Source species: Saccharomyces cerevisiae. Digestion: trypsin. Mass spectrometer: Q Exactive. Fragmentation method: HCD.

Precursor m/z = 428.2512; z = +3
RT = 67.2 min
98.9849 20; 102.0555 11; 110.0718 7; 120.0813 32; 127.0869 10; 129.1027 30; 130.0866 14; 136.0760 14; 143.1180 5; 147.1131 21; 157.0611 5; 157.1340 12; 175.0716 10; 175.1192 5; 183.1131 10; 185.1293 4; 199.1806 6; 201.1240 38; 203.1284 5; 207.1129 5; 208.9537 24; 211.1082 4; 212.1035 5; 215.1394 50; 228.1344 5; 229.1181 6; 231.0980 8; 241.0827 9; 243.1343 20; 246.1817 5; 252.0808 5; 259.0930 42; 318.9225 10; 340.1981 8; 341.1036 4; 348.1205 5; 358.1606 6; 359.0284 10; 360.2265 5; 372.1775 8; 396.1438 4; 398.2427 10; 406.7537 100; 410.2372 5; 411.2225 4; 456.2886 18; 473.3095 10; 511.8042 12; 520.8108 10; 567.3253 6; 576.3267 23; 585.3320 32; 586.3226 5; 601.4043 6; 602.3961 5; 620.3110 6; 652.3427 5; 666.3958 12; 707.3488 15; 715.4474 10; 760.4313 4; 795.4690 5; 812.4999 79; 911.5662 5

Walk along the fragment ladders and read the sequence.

For precursor m/z 428.2512 and charge 3+: neutral mass 1281.732 Da.

y ions: C-terminus first, starting mass water plus a proton (19.018):
y1 147.1131: +128.0953 = K
y2 246.1817: +99.0686 = V
y3 360.2265: +114.0448 = N
y4 473.3095: +113.0830 = L/I
y5 601.4043: +128.0948 = K
y6 715.4474: +114.0431 = N
y7 812.4999: +97.0525 = P
y8 911.5662: +99.0663 = V
The whole peptide (MH+) lies 371.17 above the last y ion, matching a gap (residues unknown)

b-ion series, N-terminus onward, starting at 1.007 (a proton):
b2 243.1343: +242.1270 = a gap that could be E + L/I, or K + N
b3 372.1775: +129.0432 = E

Combined: <242.1270>EVPNKLNVK. These steps give only the mass of each gap. L = Leu or Ile.

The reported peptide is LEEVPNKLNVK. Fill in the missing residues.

LE weighs 242.127, for the gap of 242.1270.
Its calculated mass is 1281.729 Da, and the precursor gives 1281.732.

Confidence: 0.99
Annotated peaks: immonium E at 102.06, y1-H2O at 129.10, y1-NH3 at 130.09, y1 at 147.11, int EV-CO at 201.12, int EV-H2O at 211.11, int PN at 212.10, a2 at 215.14, int LN at 228.13, int EV at 229.12, int EE-CO at 231.10, int EE-H2O at 241.08, b2 at 243.13, y2 at 246.18, int EE at 259.09, int PNK at 340.20, int EEV at 358.16, y3 at 360.23, b3 at 372.18, y7-NH3^2 at 398.24, y7^2 at 406.75, y8^2 at 456.29, y4 at 473.31, y9-H2O^2 at 511.80, y9^2 at 520.81, int PNKLN at 567.33, y10-H2O^2 at 576.33, y10^2 at 585.33, y5 at 601.40, int PNKLNV at 666.40, y6 at 715.45, y7-NH3 at 795.47, y7 at 812.50, y8 at 911.57